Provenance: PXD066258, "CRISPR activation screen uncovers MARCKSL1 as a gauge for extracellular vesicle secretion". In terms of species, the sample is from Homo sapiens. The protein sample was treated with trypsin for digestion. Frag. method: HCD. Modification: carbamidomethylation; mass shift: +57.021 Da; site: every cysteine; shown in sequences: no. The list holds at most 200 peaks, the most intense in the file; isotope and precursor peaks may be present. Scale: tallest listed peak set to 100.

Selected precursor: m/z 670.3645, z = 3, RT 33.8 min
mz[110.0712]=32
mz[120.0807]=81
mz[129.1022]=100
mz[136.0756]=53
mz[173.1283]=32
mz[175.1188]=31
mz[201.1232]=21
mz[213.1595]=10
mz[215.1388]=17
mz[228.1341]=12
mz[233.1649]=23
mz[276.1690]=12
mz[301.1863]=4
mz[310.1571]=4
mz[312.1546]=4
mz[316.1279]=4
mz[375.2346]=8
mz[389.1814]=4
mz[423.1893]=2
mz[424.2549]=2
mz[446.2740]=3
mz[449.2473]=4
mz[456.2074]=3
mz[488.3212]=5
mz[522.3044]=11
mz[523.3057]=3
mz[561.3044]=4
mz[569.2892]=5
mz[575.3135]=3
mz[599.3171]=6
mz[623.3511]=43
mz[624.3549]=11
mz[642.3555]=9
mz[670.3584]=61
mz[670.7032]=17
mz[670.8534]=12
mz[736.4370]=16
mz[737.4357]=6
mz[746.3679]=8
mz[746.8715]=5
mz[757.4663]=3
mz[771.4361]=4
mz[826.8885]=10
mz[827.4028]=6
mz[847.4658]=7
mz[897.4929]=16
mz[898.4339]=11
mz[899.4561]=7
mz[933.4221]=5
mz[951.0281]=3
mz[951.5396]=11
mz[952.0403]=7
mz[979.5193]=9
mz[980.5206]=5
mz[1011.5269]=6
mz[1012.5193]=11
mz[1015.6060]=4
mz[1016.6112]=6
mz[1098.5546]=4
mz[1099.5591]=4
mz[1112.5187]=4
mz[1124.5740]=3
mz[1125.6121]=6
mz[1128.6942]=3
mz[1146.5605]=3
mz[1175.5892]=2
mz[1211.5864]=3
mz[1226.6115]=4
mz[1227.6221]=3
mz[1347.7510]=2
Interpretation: VIKFLGDEQDQITFVTR - high
Mods: none | Theoretical neutral mass: 2008.0629 Da | Mass error: +4.3 ppm | Matched intensity: 37% | Bond coverage: 9 of 16 | Protein: E3 ubiquitin-protein ligase HUWE1 (HUWE1, Q7Z6Z7) | Protein positions: 415-431 | Organism: Homo sapiens | Order not shown by the fragments: V1-I2, K3-F4, L5-Q9, D10-Q11
Peak assignments: y1 (175.1188), y2 (276.1690), y3 (375.2346), y4 (522.3044), y5 (623.3511), y6 (736.4370), y8 (979.5193), b2 (213.1595), b4 (488.3212), y7-NH3 (847.4658), precursor^3+ (670.3584), int. KFLG (446.2740), Imm-F (120.0807), y4 iso1 (523.3057), y5 iso1 (624.3549), y6 iso1 (737.4357), y8 iso1 (980.5206)